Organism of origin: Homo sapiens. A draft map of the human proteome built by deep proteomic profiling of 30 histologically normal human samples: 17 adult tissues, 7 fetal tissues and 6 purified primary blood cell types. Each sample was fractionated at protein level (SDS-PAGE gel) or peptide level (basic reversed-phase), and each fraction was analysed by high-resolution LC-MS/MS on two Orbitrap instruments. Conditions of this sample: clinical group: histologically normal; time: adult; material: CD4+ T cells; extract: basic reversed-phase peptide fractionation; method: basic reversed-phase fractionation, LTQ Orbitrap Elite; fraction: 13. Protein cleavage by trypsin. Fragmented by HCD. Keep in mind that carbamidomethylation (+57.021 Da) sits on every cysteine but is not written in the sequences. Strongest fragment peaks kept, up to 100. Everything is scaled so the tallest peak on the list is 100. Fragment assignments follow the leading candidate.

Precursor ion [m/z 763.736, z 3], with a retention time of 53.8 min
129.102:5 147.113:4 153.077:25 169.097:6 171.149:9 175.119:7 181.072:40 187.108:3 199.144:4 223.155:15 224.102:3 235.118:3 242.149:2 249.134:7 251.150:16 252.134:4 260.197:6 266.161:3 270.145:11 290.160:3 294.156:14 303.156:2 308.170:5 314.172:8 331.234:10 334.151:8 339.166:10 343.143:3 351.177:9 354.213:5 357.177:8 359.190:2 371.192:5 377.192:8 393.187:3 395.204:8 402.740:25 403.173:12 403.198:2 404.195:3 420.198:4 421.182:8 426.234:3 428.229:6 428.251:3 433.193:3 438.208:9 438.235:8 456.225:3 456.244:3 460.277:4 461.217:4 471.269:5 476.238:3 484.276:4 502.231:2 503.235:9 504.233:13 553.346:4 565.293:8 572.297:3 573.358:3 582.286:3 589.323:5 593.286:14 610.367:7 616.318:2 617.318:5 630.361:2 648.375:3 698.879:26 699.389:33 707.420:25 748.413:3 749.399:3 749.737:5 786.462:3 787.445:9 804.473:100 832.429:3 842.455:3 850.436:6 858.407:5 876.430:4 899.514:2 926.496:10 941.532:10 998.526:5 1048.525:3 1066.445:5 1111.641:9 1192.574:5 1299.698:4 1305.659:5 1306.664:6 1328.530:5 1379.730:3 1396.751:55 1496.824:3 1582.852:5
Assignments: 175.119 [y1], 553.346 [y5], 610.367 [y6], 707.420 [y7], 354.213 [y7 2+], 804.473 [y8], 402.740 [y8 2+], 941.532 [y9], 471.269 [y9 2+], 1111.641 [y11], 1299.698 [y13], 1396.751 [y14], 698.879 [y14 2+], 748.413 [y15 2+], 1582.852 [y16], 842.455 [y17 2+], 926.496 [y19 2+], 998.526 [y21 2+], 181.072 [b1], 294.156 [b2], 351.177 [b3], 438.208 [b4], 787.445 [y8-NH3], 1379.730 [y14-NH3], 420.198 [b4-H2O], 153.077 [a1], 266.161 [a2], 169.097 [PA internal], 187.108 [SV internal], 223.155 [LH-CO internal], 235.118 [HP internal], 251.150 [LH internal], 252.134 [PPG internal], 270.145 [PAT internal], 308.170 [GLH internal], 343.143 [PGMG internal], 357.177 [SPAT internal], 359.190 [ATSV internal], 456.225 [PGMGL internal], 456.244 [PATSV internal], 593.286 [PGMGLH internal]
Leading candidate: (+43.01)-HLGSPATSVPGMGLHPPGPPLAR (0.99)
Mods: carbamylation on the N-terminus; Intensity explained: 62%; Cleavages seen: 16 of 22; Protein: Endoplasmic reticulum junction formation protein lunapark (LNPK, Q9C0E8); Residues: 224-246; Protein's organism: Homo sapiens; Precursor neutral mass: 2288.186 Da; Residues whose order the peaks leave open: P5-A6, G11-M12, G13-L14, P19-A22